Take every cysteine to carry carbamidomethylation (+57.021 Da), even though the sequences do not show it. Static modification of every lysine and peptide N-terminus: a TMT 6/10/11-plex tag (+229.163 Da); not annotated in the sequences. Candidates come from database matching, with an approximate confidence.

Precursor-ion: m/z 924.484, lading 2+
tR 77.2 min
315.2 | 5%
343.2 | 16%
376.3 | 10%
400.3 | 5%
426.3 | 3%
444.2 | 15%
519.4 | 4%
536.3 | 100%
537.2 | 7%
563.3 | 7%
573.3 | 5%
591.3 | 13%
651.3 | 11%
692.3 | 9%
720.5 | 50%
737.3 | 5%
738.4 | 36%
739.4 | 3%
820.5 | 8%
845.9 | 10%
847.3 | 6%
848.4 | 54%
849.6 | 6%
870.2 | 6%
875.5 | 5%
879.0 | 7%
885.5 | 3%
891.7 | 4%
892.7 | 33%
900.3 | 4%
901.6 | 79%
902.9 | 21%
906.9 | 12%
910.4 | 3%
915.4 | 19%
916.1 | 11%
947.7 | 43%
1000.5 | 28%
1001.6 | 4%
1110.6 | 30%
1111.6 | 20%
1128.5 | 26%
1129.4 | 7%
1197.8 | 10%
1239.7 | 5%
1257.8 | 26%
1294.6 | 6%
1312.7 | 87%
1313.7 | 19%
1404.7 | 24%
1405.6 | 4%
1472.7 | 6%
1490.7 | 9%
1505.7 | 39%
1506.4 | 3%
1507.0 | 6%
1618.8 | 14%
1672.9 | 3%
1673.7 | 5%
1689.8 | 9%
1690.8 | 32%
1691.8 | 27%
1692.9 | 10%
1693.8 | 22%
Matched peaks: y1 = 376.3, y2 = 536.3, y3 = 651.3, y4 = 738.4, y5 = 901.6, y6 = 1000.5, y7 = 1128.5, y9 = 1404.7, y10 = 1505.7, b1 = 343.2, b2 = 444.2, b3 = 591.3, b4 = 720.5, b5 = 848.4, b6 = 947.7, b7 = 1110.6, b8 = 1197.8, b9 = 1312.7, b10 = 1472.7, y2-17 = 519.4, y8-18 = 1239.7, b2-18 = 426.3, b3-18 = 573.3, b9-18 = 1294.6, a1 = 315.2, a3 = 563.3, a4 = 692.3, a5 = 820.5, precursor-18^2 = 915.4, y2 13C = 537.2, y4 13C = 739.4, b5 13C = 849.6, y6 13C = 1001.6, b7 13C = 1111.6, y7 13C = 1129.4, b9 13C = 1313.7, y9 13C = 1405.6
Putative IDs:
#1 LTFEQVYSDCK 99%
Modified residues: only the fixed ones; Molecular formula: C77[13C]8H132N16[15N]2O25S; Calculated monoisotopic mass: 1846.9541 Da; Intensity explained: 73%; Source protein: Prominin-1 (PROM1, O43490); Position in protein: 554-564; Measured neutral mass: 1846.953 Da; Stretches of unproven order: none

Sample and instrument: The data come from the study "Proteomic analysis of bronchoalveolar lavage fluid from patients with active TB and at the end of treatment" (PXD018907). Derived from Homo sapiens. Sample conditions: material: bronchoalveolar lavage fluid supernatant; mixed groups: active TB pretreatment and end of treatment in one TMT set; extract: albumin and IgG depleted, C18 StageTip fractionated peptides; fraction: fraction 6. The peptides result from digestion with trypsin. Spectra from Orbitrap Fusion Lumos, fragmentation method CID. Fragment m/z values are accurate only to about 0.5.